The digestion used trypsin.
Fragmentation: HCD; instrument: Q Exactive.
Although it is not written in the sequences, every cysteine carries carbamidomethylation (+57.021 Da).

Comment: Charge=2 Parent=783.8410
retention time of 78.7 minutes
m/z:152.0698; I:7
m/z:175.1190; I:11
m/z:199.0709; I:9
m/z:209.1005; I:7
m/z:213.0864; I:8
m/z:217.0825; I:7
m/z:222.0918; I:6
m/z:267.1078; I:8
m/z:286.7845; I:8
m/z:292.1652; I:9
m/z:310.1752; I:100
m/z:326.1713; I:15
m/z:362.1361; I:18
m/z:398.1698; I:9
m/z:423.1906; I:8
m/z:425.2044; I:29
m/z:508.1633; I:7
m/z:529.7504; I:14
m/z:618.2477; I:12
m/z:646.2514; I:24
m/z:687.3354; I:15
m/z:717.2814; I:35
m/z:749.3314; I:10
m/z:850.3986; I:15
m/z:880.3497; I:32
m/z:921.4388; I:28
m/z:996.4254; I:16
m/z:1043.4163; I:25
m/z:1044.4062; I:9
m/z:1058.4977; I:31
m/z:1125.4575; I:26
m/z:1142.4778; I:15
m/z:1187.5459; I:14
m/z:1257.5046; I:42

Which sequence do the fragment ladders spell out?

For precursor m/z 783.8410 and charge 2+: neutral mass 1565.667 Da.

y series (read from the C-terminus; start 19.018, water plus a proton):
y2 310.1752: +291.1574 = possibly K + Y
y3 425.2044: +115.0292 = D
y5 687.3354: +262.1310 = possibly V + Y
y6 850.3986: +163.0632 = Y
y7 921.4388: +71.0402 = A
y8 1058.4977: +137.0589 = H
y9 1187.5459: +129.0482 = E
From the last y ion to the whole peptide (MH+): 379.13 = a gap (residues unknown)

Beginning at a proton (1.007), read the b ions from the N-terminus:
b2 217.0825: +216.0752 = possibly D + T, or E + S
b ion 646.2514: +429.1689 = a gap (residues unknown)
b ion 717.2814: +71.0300 = A
b ion 880.3497: +163.0683 = Y
b ion 1043.4163: +163.0666 = Y
b ion 1142.4778: +99.0615 = V
b ion 1257.5046: +115.0268 = D
Step from the last b ion to MH+ less water: 291.16 = possibly K + Y

From b 217.0825, y 1187.5459 and the neutral mass: 163.05 = Y

That gives <216.0752>YEHAYYVD<291.1574>; these steps do not settle the rest.

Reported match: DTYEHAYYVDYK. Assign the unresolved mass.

Gap 216.0752 -> DT (216.075)
Gap 291.1574 -> YK (291.158)
Total: 1565.667 Da calculated, 1565.667 Da from the precursor.

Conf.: 99%
Matched peaks: 310.1752: y_2+, 425.2044: y_3+, 687.3354: y_5+, 850.3986: y_6+, 921.4388: y_7+, 1058.4977: y_8+, 529.7504: y_8++, 1187.5459: y_9+, 217.0825: b_2+, 646.2514: b_5+, 717.2814: b_6+, 880.3497: b_7+, 1043.4163: b_8+, 1142.4778: b_9+, 1257.5046: b_10+, 292.1652: y_2-H2O+, 199.0709: b_2-H2O+, 362.1361: b_3-H2O+, 267.1078: internal EH, 398.1698: internal AYY